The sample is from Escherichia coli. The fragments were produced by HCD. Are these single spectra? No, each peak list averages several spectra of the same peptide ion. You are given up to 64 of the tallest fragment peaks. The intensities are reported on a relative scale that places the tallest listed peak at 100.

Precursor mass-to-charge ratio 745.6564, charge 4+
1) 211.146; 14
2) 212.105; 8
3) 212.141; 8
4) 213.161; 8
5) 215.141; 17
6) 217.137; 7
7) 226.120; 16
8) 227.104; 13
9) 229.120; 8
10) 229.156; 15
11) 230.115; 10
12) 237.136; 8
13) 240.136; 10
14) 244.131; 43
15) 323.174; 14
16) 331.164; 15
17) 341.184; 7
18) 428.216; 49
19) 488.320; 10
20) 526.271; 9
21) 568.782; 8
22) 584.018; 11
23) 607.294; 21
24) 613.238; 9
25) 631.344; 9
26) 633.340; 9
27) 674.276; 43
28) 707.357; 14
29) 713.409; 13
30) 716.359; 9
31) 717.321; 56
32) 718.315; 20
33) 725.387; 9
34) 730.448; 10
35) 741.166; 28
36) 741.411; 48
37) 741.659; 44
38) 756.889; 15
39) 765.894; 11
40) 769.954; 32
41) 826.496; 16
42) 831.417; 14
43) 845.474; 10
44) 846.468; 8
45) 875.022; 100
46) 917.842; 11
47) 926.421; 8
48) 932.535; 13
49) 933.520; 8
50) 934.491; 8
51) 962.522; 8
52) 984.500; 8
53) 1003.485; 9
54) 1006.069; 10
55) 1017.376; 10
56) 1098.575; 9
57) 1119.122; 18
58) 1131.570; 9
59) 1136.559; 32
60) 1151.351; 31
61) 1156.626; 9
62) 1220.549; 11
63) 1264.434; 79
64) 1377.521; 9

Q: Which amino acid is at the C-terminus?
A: Arginine (R)

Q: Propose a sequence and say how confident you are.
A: EVKEEKPEFDPILLRPVDDLELTVR
Est. probability: 99%

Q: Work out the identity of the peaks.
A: 229.12 b(2) | 488.32 y(4) | 607.29 b(10)-H2O²⁺ | 713.41 y(12)²⁺ | 725.39 b(6)-H2O | 730.45 y(6) | 741.17 precursor-H2O⁴⁺ | 741.41 precursor-NH3⁴⁺ | 741.66 precursor-NH3⁴⁺ isotope | 769.95 y(13)²⁺ | 826.50 y(14)²⁺ | 845.47 y(7) | 846.47 y(7) isotope | 875.02 y(15)²⁺ | 917.84 y(23)³⁺ | 932.54 y(16)²⁺ | 1006.07 y(17)²⁺ | 1119.12 y(19)²⁺ | 1156.63 y(10)

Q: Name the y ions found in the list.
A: y4, y6, y7, y10, y12, y13, y14, y15, y16, y17, y19 and y23.

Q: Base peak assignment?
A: m/z: 875.022 | Ion: y(15)²⁺ | Description: the last 15 residues (PILLRPVDDLELTVR), charge 2+

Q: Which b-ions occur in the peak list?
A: b2.

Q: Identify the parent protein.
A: DNA-directed RNA polymerase subunit alpha (rpoA, P0A7Z4), residues 241 to 265.